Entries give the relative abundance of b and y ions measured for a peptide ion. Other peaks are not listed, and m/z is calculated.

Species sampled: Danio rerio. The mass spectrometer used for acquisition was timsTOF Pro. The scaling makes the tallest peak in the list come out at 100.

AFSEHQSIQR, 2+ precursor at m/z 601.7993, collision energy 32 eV
[219.113, 100] [b2];[303.178, 60] [y2];[306.145, 44] [b3];[416.262, 76] [y3];[503.294, 78] [y4];[572.246, 36] [b5];[631.352, 93] [y5];[700.305, 51] [b6];[768.411, 84] [y6];[787.337, 16] [b7]
[897.454, 80] [y7];[984.486, 18] [y8]

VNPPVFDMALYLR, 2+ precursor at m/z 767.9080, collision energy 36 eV
[214.119, 73] [b2];[288.203, 29] [y2];[311.171, 51] [b3];[408.224, 74] [b4];[451.266, 64] [y3];[507.293, 16] [b5];[564.350, 85] [y4];[635.388, 99] [y5];[654.361, 30] [b6];[766.428, 100] [y6]
[881.455, 81] [y7];[971.466, 44] [b9];[1028.523, 98] [y8];[1127.592, 15] [y9];[1224.645, 46] [y10];[1321.697, 76] [y11]

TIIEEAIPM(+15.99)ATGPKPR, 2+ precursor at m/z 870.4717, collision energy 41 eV
[215.139, 14] [b2];[272.172, 4] [y2];[328.223, 10] [b3];[400.267, 8] [y3];[457.266, 8] [b4];[497.319, 15] [y4];[554.341, 20] [y5];[586.308, 27] [b5];[655.389, 4] [y6];[657.345, 35] [b6]
[726.426, 6] [y7];[770.429, 15] [b7];[873.461, 2] [y8];[970.514, 100] [y9];[1014.518, 12] [b9];[1083.598, 17] [y10];[1154.635, 10] [y11];[1186.602, 3] [b11];[1283.678, 9] [y12];[1412.720, 4] [y13]
[1468.772, 7] [b14]

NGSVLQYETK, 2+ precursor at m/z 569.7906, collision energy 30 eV
[248.160, 7] [y2];[259.104, 10] [b3];[358.172, 19] [b4];[377.203, 44] [y3];[471.256, 46] [b5];[540.266, 100] [y4];[599.315, 7] [b6];[668.325, 58] [y5];[781.409, 94] [y6];[880.477, 63] [y7]
[967.509, 38] [y8];[1024.531, 50] [y9]

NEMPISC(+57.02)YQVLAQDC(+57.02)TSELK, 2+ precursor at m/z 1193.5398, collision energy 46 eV
[244.093, 35] [b2];[260.197, 41] [y2];[375.133, 49] [b3];[389.239, 16] [y3];[472.186, 33] [b4];[476.271, 30] [y4];[577.319, 53] [y5];[585.270, 61] [b5];[672.302, 27] [b6];[737.350, 33] [y6]
[832.333, 7] [b7];[852.377, 12] [y7];[980.435, 6] [y8];[995.396, 47] [b8];[1051.472, 100] [y9];[1123.455, 25] [b9];[1164.557, 61] [y10];[1222.523, 28] [b10];[1263.625, 20] [y11];[1335.607, 23] [b11]
[1391.683, 9] [y12];[1406.644, 19] [b12];[1534.703, 29] [b13]

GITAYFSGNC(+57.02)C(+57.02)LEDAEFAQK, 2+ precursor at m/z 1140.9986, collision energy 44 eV
[272.160, 45] [b3];[275.171, 8] [y2];[343.198, 22] [b4];[346.208, 37] [y3];[493.277, 60] [y4];[506.261, 63] [b5];[622.320, 100] [y5];[653.329, 59] [b6];[693.357, 23] [y6];[740.361, 29] [b7]
[797.383, 9] [b8];[808.384, 33] [y7];[911.426, 18] [b9];[937.426, 11] [y8];[1050.510, 48] [y9];[1071.456, 60] [b10];[1210.541, 15] [y10];[1370.572, 9] [y11]

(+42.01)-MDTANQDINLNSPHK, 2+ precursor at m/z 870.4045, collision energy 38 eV
[284.172, 53] [y2];[289.085, 26] [b2];[381.224, 40] [y3];[390.133, 78] [b3];[461.170, 68] [b4];[468.257, 76] [y4];[575.213, 53] [b5];[582.299, 73] [y5];[695.383, 55] [y6];[703.272, 100] [b6]
[809.426, 53] [y7];[818.299, 31] [b7];[922.510, 10] [y8];[931.383, 27] [b8];[1037.537, 44] [y9];[1158.510, 11] [b10];[1165.596, 22] [y10];[1350.676, 10] [y12]

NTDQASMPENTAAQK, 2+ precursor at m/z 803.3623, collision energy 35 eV
[216.098, 47] [b2];[275.171, 65] [y2];[331.125, 46] [b3];[346.208, 54] [y3];[417.246, 69] [y4];[459.183, 71] [b4];[518.293, 12] [y5];[530.221, 54] [b5];[617.253, 18] [b6];[632.336, 58] [y6]
[748.293, 17] [b7];[761.379, 29] [y7];[845.346, 36] [b8];[858.432, 65] [y8];[989.472, 23] [y9];[1076.504, 27] [y10];[1147.541, 100] [y11];[1275.600, 12] [y12]

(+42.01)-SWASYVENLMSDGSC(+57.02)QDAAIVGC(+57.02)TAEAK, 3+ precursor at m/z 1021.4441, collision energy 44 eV
[218.150, 22] [y2];[316.129, 82] [b2];[347.193, 75] [y3];[387.166, 95] [b3];[418.230, 60] [y4];[474.198, 75] [b4];[519.277, 77] [y5];[637.262, 35] [b5];[679.308, 63] [y6];[736.329, 83] [y7]
[736.330, 100] [b6];[835.398, 85] [y8];[865.373, 82] [b7];[920.396, 18] [y18++];[948.482, 15] [y9];[985.916, 35] [y19++];[1019.519, 42] [y10];[1090.556, 32] [y11];[1092.500, 33] [b9];[1099.480, 50] [y21++]

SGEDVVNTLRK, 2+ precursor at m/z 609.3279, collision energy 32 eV
[274.103, 33] [b3];[303.214, 25] [y2];[389.130, 100] [b4];[416.298, 33] [y3];[488.199, 38] [b5];[517.346, 41] [y4];[587.267, 5] [b6];[631.389, 62] [y5];[701.310, 9] [b7];[730.457, 89] [y6]
[829.525, 32] [y7];[944.552, 28] [y8];[1071.543, 5] [b10];[1073.595, 9] [y9];[1130.616, 4] [y10]

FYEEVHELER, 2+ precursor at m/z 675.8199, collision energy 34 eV
[304.162, 44] [y2];[311.139, 100] [b2];[417.246, 42] [y3];[440.182, 25] [b3];[546.288, 66] [y4];[569.224, 36] [b4];[668.293, 26] [b5];[683.347, 23] [y5];[782.416, 15] [y6];[805.352, 42] [b6]
[911.458, 9] [y7];[934.394, 14] [b7];[1040.501, 41] [y8];[1047.478, 11] [b8];[1203.564, 21] [y9]

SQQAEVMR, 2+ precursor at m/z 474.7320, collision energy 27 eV
[216.098, 40] [b2];[306.159, 6] [y2];[344.156, 39] [b3];[405.228, 33] [y3];[415.194, 7] [b4];[534.270, 58] [y4];[605.308, 100] [y5];[733.366, 70] [y6];[861.425, 26] [y7]

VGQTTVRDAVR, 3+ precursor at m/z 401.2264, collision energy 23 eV
[274.187, 1] [y2];[285.156, 4] [b3];[308.680, 6] [y5++];[345.224, 6] [y3];[358.214, 9] [y6++];[386.203, 5] [b4];[408.738, 14] [y7++];[429.227, 7] [b8++];[459.262, 25] [y8++];[460.251, 7] [y4]
[514.280, 12] [b10++];[523.291, 44] [y9++];[551.802, 100] [y10++];[616.353, 1] [y5];[715.421, 1] [y6];[816.469, 2] [y7];[857.448, 3] [b8];[917.516, 4] [y8];[928.485, 5] [b9]

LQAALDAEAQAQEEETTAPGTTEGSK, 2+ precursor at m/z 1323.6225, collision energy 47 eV
[291.166, 22] [y3];[313.187, 46] [b3];[384.224, 27] [b4];[420.209, 16] [y4];[497.308, 29] [b5];[521.257, 36] [y5];[612.335, 37] [b6];[622.304, 30] [y6];[679.326, 7] [y7];[683.372, 24] [b7]
[776.378, 100] [y8];[812.415, 31] [b8];[847.416, 22] [y9];[883.452, 24] [b9];[948.463, 50] [y10];[1011.511, 36] [b10];[1049.511, 14] [y11];[1082.548, 6] [b11];[1178.554, 24] [y12];[1210.606, 7] [b12]
[1307.596, 6] [y13];[1564.697, 30] [y15]